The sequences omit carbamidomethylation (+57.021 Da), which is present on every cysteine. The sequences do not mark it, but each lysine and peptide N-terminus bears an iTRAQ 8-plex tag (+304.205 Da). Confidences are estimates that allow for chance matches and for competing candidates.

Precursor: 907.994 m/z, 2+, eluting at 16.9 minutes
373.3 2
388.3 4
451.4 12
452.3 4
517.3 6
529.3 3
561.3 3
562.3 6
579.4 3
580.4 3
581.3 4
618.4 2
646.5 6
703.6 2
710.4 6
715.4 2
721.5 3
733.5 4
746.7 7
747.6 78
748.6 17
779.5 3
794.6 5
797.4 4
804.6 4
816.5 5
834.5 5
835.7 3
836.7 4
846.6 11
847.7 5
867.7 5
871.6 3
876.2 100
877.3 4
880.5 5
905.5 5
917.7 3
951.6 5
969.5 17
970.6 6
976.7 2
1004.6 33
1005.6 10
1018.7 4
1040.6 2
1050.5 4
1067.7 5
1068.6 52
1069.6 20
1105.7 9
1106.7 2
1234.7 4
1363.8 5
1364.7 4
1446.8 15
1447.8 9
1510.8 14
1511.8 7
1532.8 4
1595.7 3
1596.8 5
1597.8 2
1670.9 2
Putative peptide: M[+15.9949]EESTAVPAQK
Conf.: 0.99
Mods: oxidation on M1
Formula: C63[13C]14H131N19[15N]2O26S
Calculated mass: 1813.9705 Da
Explained intensity: 49%
Cleavages seen: 9 of 10
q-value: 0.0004
Protein: Presequence protease, mitochondrial (Pitrm1, A0A0G2K6D5)
Location: 290-300
Measured neutral mass: 1813.973 Da
Order not fixed by the main ion series: P8-A9
Annotated peaks: 451.4: y1 +K, 579.4: y2 +Q, 747.6: y4 +PA, 846.6: y5 +V, 917.7: y6 +A, 1018.7: y7 +T, 1105.7: y8 +S, 1363.8: y10 +EE, 452.3: b1 +M[+15.9949], 581.3: b2 +E, 710.4: b3 +E, 797.4: b4 +S, 969.5: b6 +TA, 1068.6: b7 +V, 1364.7: b10 +PAQ, 561.3: y2-H2O, 562.3: y2-NH3, 779.5: b4-H2O, 880.5: b5-H2O, 951.6: b6-H2O, 1050.5: b7-H2O, 1040.6: a7, 748.6: y4 13C, 847.7: y5 13C, 970.6: b6 13C, 1069.6: b7 13C, 1106.7: y8 13C

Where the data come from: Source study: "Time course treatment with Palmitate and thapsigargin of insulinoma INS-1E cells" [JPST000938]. The sample was obtained from Rattus rattus. Sample conditions: material: INS-1E insulinoma cells; strain: INS-1E. Proteins were cut into peptides with trypsin. These are CID spectra acquired on LTQ Orbitrap Velos. MS2 resolution: low (0.5 m/z tolerance).